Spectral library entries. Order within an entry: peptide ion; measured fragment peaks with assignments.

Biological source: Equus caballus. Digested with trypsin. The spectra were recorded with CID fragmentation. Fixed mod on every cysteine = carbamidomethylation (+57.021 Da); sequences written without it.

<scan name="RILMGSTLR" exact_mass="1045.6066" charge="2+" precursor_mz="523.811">
<peaks>
<Peak mz="70.064" intensity="167"/>
<Peak mz="83.060" intensity="208"/>
<Peak mz="86.096" intensity="474" assignment="imm(L/I)"/>
<Peak mz="97.075" intensity="115"/>
<Peak mz="110.070" intensity="354"/>
<Peak mz="120.081" intensity="596"/>
<Peak mz="130.085" intensity="150"/>
<Peak mz="131.088" intensity="538"/>
<Peak mz="138.123" intensity="110"/>
<Peak mz="147.112" intensity="628"/>
<Peak mz="158.092" intensity="128" assignment="y1-17"/>
<Peak mz="175.120" intensity="254" assignment="y1"/>
<Peak mz="183.151" intensity="515"/>
<Peak mz="185.101" intensity="236"/>
<Peak mz="186.170" intensity="162"/>
<Peak mz="187.142" intensity="155"/>
<Peak mz="208.145" intensity="159"/>
<Peak mz="209.094" intensity="158"/>
<Peak mz="213.157" intensity="415"/>
<Peak mz="225.170" intensity="368"/>
<Peak mz="230.150" intensity="151"/>
<Peak mz="232.079" intensity="283"/>
<Peak mz="235.084" intensity="184"/>
<Peak mz="240.151" intensity="253"/>
<Peak mz="253.166" intensity="114" assignment="b2-17"/>
<Peak mz="271.178" intensity="107" assignment="y2-17"/>
<Peak mz="342.204" intensity="92"/>
<Peak mz="382.195" intensity="143"/>
<Peak mz="391.255" intensity="256"/>
<Peak mz="417.219" intensity="449"/>
<Peak mz="418.640" intensity="116"/>
<Peak mz="424.231" intensity="206"/>
<Peak mz="426.924" intensity="104"/>
<Peak mz="434.263" intensity="129"/>
<Peak mz="442.200" intensity="86"/>
<Peak mz="444.259" intensity="124"/>
<Peak mz="461.820" intensity="189"/>
<Peak mz="480.563" intensity="591"/>
<Peak mz="510.288" intensity="304"/>
<Peak mz="514.309" intensity="89" assignment="b4"/>
<Peak mz="514.726" intensity="116"/>
<Peak mz="515.299" intensity="499" assignment="precursor-17^2"/>
<Peak mz="515.797" intensity="1000"/>
<Peak mz="518.205" intensity="106"/>
<Peak mz="520.797" intensity="185"/>
<Peak mz="525.951" intensity="111"/>
<Peak mz="526.103" intensity="177"/>
<Peak mz="533.310" intensity="133" assignment="y5"/>
<Peak mz="571.335" intensity="213" assignment="b5"/>
<Peak mz="573.750" intensity="88"/>
<Peak mz="659.364" intensity="127"/>
<Peak mz="664.344" intensity="249" assignment="y6"/>
<Peak mz="760.405" intensity="155" assignment="y7-17"/>
<Peak mz="770.962" intensity="92"/>
<Peak mz="777.426" intensity="323" assignment="y7"/>
<Peak mz="779.424" intensity="220"/>
<Peak mz="821.264" intensity="114"/>
<Peak mz="821.356" intensity="339"/>
<Peak mz="832.427" intensity="98"/>
<Peak mz="834.413" intensity="217"/>
<Peak mz="891.508" intensity="147"/>
<Peak mz="899.481" intensity="103"/>
<Peak mz="901.493" intensity="129"/>
<Peak mz="988.563" intensity="155"/>
</peaks>
</scan>
Conf.: confident, 99%